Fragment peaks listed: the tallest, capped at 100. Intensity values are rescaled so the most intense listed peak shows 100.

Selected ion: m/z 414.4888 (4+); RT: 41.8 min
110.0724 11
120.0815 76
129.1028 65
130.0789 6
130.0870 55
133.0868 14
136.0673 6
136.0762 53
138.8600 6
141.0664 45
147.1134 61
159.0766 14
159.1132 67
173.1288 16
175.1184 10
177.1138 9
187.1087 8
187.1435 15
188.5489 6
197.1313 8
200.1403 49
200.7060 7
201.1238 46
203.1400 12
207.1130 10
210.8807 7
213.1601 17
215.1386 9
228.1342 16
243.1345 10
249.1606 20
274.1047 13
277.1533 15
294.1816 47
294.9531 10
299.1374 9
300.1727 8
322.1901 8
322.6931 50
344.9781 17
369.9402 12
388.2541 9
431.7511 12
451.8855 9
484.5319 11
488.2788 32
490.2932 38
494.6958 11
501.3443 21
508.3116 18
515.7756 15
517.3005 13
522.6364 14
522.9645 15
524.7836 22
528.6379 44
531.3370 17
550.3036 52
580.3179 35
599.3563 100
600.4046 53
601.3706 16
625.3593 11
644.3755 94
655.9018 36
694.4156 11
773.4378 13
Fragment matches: y1 +K = 147.11 | y2 +F = 294.18 | y4 +TL = 508.31 | y6 +SV = 694.42 | y10++ = 599.36 | y11++ +I = 655.90 | y13+++ +GT = 490.29 | y14+++ +D = 528.64 | b10++ = 524.78 | y1-H2O = 129.10 | y1-NH3 = 130.09 | y2-NH3 = 277.15 | b10-H2O++ = 515.78 | a2 = 159.08 | DGT internal = 274.10 | immonium H = 110.07 | immonium F = 120.08
Peptide matches:
#1 ADGTIHRPISVTLFK, confident, 99%
PTMs: none
Calculated monoisotopic mass: 1653.9202 Da
Precursor mass error: +3.5 ppm
Intensity explained: 38%
Taxon: Homo sapiens
Observed mass: 1653.926 Da

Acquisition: Species of origin: Homo sapiens. Ions fragmented via HCD.